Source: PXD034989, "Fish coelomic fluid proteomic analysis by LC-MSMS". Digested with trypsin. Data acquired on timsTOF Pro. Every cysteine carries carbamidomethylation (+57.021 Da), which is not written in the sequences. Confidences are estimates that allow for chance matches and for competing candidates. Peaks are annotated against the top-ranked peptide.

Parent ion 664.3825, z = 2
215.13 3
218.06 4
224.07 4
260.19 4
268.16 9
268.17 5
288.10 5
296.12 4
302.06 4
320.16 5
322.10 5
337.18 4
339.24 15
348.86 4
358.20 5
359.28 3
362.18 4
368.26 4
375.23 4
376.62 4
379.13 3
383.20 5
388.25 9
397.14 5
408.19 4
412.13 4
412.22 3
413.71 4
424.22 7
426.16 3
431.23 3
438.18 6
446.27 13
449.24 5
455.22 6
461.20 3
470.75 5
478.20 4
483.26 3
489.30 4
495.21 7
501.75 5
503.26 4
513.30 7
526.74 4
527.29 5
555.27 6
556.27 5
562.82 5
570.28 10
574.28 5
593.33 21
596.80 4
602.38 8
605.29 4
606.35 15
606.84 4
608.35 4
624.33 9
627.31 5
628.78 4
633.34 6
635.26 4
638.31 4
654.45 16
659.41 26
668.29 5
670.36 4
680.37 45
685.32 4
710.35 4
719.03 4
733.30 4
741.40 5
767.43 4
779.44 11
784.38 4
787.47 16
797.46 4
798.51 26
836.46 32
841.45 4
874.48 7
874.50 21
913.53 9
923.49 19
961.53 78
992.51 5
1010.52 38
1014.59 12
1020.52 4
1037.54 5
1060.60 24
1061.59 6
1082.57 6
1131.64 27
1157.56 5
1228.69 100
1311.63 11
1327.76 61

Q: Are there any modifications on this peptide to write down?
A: Nope.

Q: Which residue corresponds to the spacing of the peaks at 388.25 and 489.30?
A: The peaks are 101.05 apart, matching threonine (T) with residue mass 101.05.

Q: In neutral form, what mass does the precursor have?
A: 1326.750 Da, i.e. (m/z − 1.00728) × 2.

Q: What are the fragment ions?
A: 388.25 -> y3 +LQK, 489.30 -> y4 +T, 602.38 -> y5 +L, 659.41 -> y6 +G, 787.47 -> y7 +Q, 874.50 -> y8 +S, 961.53 -> y9 +S, 1060.60 -> y10 +V, 1131.64 -> y11 +A, 1228.69 -> y12 +P, 268.17 -> b3 +VPA, 923.49 -> b10-NH3, 1327.76 -> precursor

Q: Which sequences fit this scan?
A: VPAVSSQGLTLQK [99%]
Probable co-eluting peptide: TAM[+15.9949]SSGVSFASLR (2+, m/z 665.32): 375.23 -> y3, 446.27 -> y4, 680.37 -> y6, 779.44 -> y7, 1010.52 -> y10, 1157.56 -> y11